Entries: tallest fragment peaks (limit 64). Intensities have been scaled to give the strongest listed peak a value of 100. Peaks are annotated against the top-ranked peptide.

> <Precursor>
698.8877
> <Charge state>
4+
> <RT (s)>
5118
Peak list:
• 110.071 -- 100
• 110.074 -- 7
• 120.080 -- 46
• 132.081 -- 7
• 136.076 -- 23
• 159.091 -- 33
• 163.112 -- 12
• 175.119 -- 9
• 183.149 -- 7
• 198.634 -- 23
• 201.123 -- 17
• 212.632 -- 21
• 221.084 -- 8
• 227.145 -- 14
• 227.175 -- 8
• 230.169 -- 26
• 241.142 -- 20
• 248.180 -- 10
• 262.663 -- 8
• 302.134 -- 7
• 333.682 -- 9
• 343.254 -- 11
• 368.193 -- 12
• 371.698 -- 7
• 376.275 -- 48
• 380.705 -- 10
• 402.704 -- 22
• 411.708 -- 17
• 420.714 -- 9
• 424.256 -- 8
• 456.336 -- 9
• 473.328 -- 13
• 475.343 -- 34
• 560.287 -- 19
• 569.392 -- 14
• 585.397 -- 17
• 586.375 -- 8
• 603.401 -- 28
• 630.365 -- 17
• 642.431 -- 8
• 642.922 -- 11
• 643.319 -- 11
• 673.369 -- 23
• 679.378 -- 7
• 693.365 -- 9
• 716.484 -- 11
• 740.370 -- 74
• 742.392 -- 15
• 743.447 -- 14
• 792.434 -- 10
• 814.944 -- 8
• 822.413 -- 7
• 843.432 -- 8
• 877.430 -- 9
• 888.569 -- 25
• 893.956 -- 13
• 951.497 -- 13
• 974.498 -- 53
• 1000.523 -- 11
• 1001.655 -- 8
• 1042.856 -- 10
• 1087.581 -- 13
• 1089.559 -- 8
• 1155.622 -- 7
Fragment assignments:
  159.091 imm W
  230.169 intact tag
  302.134 internal-SVD
  376.275 y1
  475.343 y2
  560.287 b3
  586.375 y3-NH3
  603.401 y3
  673.369 b4
  716.484 y4
  742.392 b5-H2O
  888.569 y6
  974.498 b7
  1001.655 y7
  1087.581 b8
Top hit: (tmt)-SDQLSVDIISWGC(cam)TITALQVK(tmt) (near certain)
Mods: a TMT 6/10/11-plex tag on the N-terminus, carbamidomethylation on C13 and a TMT 6/10/11-plex tag on K21
Chemical formula: C118[13C]8H208N28[15N]2O38S
Calculated mass: 2791.5196 Da
Precursor mass error: +0.8 ppm
Matched intensity: 32%
Bonds covered: 10 of 20
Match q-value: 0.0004
Protein's organism: Mus musculus
Precursor neutral mass: 2791.522 Da
Order not shown by the fragments: S1-Q3, S5-D7, I9-T14, T16-A17

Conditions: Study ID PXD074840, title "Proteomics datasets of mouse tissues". Organism: Mus musculus. Recorded for this sample: strain: C57BL/6N; sex: male and female mixed in TMT set. Proteolytic enzyme: trypsin. These are HCD spectra acquired on Orbitrap Exploris 240.